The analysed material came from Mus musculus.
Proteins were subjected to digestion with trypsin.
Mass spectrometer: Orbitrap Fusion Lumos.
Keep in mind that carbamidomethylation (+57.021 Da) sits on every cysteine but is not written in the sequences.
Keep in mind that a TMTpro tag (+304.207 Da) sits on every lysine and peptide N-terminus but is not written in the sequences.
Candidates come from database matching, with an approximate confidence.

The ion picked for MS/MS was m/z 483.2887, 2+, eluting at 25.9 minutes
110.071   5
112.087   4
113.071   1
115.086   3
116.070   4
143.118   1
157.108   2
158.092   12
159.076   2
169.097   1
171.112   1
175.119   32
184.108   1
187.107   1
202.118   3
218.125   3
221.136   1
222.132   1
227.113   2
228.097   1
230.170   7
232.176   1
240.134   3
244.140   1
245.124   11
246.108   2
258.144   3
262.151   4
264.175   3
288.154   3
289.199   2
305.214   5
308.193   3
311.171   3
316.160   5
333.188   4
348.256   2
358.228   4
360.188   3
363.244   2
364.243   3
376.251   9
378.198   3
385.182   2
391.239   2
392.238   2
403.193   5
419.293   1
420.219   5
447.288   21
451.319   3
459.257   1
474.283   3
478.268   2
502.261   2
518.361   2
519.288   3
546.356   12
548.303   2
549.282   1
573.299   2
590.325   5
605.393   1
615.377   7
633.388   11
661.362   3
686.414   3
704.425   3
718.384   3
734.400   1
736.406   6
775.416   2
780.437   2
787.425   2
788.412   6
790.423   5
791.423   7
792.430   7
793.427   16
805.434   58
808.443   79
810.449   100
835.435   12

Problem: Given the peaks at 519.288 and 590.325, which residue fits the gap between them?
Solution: A difference of 71.037 is observed; it matches alanine (A), residue mass 71.037.

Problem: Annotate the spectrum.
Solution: 112.087 -> Imm-R-17, 157.108 -> y1-18, 158.092 -> y1-17, 175.119 -> y1, 228.097 -> int SAS-18, 240.134 -> int AVS-18, 244.140 -> y2-18, 245.124 -> y2-17, 246.108 -> int SAS, 258.144 -> int AVS, 262.151 -> y2, 305.214 -> intact tag, 316.160 -> y3-17, 333.188 -> y3, 348.256 -> a1, 376.251 -> b1, 403.193 -> y4-17, 419.293 -> a2, 420.219 -> y4, 447.288 -> b2, 474.283 -> parent-18(2+), 502.261 -> y5-17, 518.361 -> a3, 519.288 -> y5, 546.356 -> b3, 573.299 -> y6-17, 590.325 -> y6, 605.393 -> a4, 615.377 -> b4-18, 633.388 -> b4, 686.414 -> b5-18, 704.425 -> b5

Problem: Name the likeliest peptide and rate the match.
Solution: AAVSASR
Confidence: 0.99

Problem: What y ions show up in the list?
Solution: y1, y2, y3, y4, y5 and y6.

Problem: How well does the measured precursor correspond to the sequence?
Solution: Taking 483.2886 as the calculated m/z, the error equals +0.2 ppm.